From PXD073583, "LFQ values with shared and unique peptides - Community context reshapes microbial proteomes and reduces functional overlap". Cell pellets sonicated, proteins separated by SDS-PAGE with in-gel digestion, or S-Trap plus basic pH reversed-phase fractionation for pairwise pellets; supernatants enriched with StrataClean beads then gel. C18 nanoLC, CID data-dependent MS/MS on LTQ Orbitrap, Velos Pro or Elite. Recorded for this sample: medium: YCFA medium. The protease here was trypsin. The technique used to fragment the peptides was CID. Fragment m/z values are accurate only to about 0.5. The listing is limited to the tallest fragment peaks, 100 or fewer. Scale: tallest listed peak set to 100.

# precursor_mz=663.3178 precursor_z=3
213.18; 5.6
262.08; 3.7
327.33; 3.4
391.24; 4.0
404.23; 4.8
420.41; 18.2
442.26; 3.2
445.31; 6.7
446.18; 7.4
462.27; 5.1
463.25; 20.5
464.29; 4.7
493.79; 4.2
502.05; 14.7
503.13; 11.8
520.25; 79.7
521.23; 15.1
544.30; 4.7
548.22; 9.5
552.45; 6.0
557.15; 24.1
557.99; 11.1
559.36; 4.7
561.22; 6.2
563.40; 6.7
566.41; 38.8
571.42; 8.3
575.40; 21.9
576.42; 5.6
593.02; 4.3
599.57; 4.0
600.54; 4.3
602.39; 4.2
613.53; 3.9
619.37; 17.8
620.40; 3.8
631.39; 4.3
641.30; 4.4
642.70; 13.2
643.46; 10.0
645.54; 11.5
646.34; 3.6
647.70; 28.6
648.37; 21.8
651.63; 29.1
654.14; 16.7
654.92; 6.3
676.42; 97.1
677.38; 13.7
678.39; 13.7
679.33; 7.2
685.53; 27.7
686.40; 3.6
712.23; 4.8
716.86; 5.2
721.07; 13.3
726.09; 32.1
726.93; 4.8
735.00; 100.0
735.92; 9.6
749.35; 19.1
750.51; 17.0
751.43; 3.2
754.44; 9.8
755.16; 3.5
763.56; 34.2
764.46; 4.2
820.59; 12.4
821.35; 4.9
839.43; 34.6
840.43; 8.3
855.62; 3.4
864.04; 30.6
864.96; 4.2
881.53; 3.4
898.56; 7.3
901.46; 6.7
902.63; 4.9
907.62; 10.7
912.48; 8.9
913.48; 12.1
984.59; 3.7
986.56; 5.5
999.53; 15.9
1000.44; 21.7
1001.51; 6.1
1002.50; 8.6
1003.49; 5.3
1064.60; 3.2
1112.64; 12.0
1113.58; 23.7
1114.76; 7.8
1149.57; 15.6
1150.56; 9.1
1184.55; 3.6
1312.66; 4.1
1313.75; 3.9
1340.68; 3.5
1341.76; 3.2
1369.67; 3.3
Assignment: KAIEESN[Deamidated]GATFYGVGNSSR 85%
Modifications: deamidation on N7
Theoretical neutral mass: 1986.9283 Da
Mass error: +1.6 ppm
Matched intensity: 59%
Bonds covered: 12 of 18
From protein: ABC-type glycerol-3-phosphate transport system, substrate-binding protein (SAMN02745229_03482, A0A1M6DAI9)
Annotated peaks:
262.08  y2+
463.25  y4+
520.25  y5+
619.37  y6+
676.42  y7+
839.43  y8+
420.41  y8++
986.56  y9+
493.79  y9++
544.30  y10++
442.26  b4+
571.42  b5+
901.46  b9+
1002.50  b10+
502.05  b10++
1149.57  b11+
575.40  b11++
1312.66  b12+
1369.67  b13+
685.53  b13++
735.00  b14++
763.56  b15++
820.59  b16++
864.04  b17++
907.62  b18++
445.31  y4-H2O+
446.18  y4-NH3+
641.30  b6-NH3+
566.41  b11-H2O++
726.09  b14-H2O++
754.44  b15-H2O++
464.29  y4+ M+1
521.23  y5+ M+1
620.40  y6+ M+1
677.38  y7+ M+1
840.43  y8+ M+1
902.63  b9+ M+1
1003.49  b10+ M+1
1150.56  b11+ M+1
1313.75  b12+ M+1